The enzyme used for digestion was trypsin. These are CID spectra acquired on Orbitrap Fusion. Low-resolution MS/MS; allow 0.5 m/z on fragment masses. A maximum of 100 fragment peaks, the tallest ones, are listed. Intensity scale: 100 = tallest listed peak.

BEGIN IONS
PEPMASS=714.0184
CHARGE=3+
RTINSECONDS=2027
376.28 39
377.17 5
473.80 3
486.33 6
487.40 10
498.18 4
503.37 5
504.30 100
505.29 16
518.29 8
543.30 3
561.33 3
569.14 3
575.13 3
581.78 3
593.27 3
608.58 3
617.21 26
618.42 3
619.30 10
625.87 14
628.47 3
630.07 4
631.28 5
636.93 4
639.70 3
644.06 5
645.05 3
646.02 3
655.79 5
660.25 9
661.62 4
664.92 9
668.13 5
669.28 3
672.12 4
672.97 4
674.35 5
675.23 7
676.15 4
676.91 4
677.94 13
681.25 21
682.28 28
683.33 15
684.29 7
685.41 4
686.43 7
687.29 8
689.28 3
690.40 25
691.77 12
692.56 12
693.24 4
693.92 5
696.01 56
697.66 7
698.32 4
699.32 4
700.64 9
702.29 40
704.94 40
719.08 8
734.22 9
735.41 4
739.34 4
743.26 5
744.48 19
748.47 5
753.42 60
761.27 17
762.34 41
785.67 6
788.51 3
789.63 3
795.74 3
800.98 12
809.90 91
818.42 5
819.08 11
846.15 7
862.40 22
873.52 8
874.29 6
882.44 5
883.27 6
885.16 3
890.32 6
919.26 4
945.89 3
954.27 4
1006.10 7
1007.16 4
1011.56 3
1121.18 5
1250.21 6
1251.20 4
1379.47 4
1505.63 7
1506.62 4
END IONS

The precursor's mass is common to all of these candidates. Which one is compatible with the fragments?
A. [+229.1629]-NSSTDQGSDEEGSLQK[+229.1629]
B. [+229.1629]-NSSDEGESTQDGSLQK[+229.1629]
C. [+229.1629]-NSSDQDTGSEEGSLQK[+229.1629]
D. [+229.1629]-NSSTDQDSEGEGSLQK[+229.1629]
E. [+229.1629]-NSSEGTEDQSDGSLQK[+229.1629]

The peptide is [+229.1629]-NSSTDQGSDEEGSLQK[+229.1629] (A). Compare the matched b and y ions: 16 for A, 10 for B, 11 for C, 14 for D and 9 for E.

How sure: 0.99
Fragment ions: 376.28 y1+, 377.17 y1+ isotope, 486.33 y2-H2O+, 504.30 y2+, 505.29 y2+ isotope, 518.29 b3+, 619.30 b4+, 625.87 b10++, 681.25 b11-H2O++, 686.43 y4-H2O+, 690.40 b11++, 734.22 b5+, 735.41 b5+ isotope, 744.48 y5-NH3+, 753.42 b13-H2O++, 761.27 y12++, 762.34 b13++, 809.90 b14-H2O++, 819.08 b14++, 862.40 b6+, 873.52 y6-NH3+, 1379.47 b11+, 1505.63 b13-H2O+